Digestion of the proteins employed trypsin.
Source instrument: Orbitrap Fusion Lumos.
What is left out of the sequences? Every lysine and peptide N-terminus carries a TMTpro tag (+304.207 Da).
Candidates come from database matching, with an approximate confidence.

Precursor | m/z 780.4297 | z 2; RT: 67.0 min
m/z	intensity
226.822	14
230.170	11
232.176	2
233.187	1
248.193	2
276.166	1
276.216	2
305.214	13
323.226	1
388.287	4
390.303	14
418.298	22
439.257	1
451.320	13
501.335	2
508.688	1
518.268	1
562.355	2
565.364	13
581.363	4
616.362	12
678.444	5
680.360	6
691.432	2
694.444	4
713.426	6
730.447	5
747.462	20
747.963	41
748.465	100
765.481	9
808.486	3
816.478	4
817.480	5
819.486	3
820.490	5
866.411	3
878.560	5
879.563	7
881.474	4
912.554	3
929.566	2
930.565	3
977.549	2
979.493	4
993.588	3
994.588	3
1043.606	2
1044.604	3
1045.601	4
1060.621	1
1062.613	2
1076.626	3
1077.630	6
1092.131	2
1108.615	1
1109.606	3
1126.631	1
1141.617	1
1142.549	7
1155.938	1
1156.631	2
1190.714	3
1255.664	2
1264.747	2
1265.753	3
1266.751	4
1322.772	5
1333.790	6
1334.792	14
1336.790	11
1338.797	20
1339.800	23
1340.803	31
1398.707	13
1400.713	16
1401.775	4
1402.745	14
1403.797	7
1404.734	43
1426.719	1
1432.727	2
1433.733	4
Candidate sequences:
1. LYLNSFNQTR (confidence 0.90)
Intensity explained: 12%; Cleavages seen: 7 of 9; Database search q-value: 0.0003; Measured neutral mass: 1558.845 Da; Order taken from the database: S5-F6, T9-R10
Identified fragments: {"y2": 276.166, "tag ion": 305.214, "a1": 390.303, "b1": 418.298, "y4": 518.268, "b2": 581.363, "b3": 694.444, "b4": 808.486, "y7": 866.411, "y8": 979.493, "y9": 1142.549, "b7": 1156.631}